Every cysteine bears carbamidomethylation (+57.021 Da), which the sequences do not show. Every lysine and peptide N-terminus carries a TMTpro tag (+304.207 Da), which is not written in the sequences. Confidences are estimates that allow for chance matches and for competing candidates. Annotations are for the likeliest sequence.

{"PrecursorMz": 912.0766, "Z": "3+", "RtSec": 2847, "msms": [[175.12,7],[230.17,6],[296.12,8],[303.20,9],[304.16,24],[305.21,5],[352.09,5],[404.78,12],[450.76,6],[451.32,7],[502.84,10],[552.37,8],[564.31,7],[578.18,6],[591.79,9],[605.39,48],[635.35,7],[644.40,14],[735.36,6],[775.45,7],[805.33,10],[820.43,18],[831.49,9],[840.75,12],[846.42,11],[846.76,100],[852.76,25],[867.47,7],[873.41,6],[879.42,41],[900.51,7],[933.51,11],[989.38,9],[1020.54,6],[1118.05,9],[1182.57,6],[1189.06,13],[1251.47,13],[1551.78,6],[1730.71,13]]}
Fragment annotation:
y1+	175.12
y2+	304.16
y6+	805.33
b2++	404.78
b4++	502.84
b5++	552.37
y8-H3PO4+	989.38
y10-H3PO4+	1251.47
b7-H3PO4++	644.40
b9-H3PO4++	775.45
prec-H3PO4+++	879.42
tag ion	305.21
Candidate: AKPVVS(+79.97)DFDS(+79.97)DEEQDER, 99%
PTMs: phosphorylation on S6 and phosphorylation on S10
Precursor error: +0.4 ppm
Bonds covered: 6 of 16
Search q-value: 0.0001
Neutral mass: 2733.208 Da
Order taken from the database: A1-K2, P3-V4, S6-D11, E12-D15

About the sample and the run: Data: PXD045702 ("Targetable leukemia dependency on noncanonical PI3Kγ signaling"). Species: Homo sapiens. Experimental condition: extract: phosphopeptide enrichment (Fe-NTA). The peptides come from proteins digested with trypsin. Which instrument and fragmentation? Orbitrap Fusion Lumos and HCD.